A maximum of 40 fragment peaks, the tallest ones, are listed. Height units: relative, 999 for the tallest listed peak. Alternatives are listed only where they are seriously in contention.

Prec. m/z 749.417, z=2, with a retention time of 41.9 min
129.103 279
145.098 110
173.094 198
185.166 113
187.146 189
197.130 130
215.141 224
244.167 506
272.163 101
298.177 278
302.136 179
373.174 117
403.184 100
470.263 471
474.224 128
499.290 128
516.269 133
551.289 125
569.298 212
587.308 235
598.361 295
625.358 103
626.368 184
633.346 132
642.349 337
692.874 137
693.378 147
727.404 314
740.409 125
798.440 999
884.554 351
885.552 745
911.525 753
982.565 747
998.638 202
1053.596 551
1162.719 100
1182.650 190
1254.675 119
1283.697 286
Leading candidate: LTTEAAIAEKPEPK [99%]
Formula: C66H112N16O23
Explained intensity: 76%
Bond coverage: 11 of 13
Protein: Chaperonin GroEL (groL, A0A4V0YRB5)
Protein positions: 515-528
Specificity: one end was not made by the enzyme
Residues the ladder does not order: P11-E12, P13-K14
Explained peaks: y2 +PK at 244.167; y4 +PE at 470.263; y5 +K at 598.361; y6 +E at 727.404; y7 +A at 798.440; y8 +I at 911.525; y9 +A at 982.565; y10 +A at 1053.596; y11 +E at 1182.650; y12 +T at 1283.697; y12^2 at 642.349; y13^2 +T at 692.874; b2 +LT at 215.141; b5 +TEA at 516.269; b6 +A at 587.308; b12 at 1254.675; y1-18 at 129.103; y12-18^2 at 633.346; b2-18 at 197.130; b3-18 at 298.177; b6-18 at 569.298; a2 at 187.146; precursor-18^2 at 740.409; internal-TEA at 302.136; internal-TEAA at 373.174; internal-TTEA at 403.184; y13^2 isotope at 693.378

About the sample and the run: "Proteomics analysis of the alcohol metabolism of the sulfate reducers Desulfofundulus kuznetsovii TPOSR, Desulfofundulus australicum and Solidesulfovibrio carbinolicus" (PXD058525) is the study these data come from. The sample: material: cells; genotype: wild type; treatment: electron donor: ethanol; dose: 20 mM; medium: sulfate basal medium with cobalt and vitamin B12; time: mid-exponential phase. The enzyme used for digestion was trypsin. Fragmentation by HCD; spectra measured on Orbitrap Exploris 480.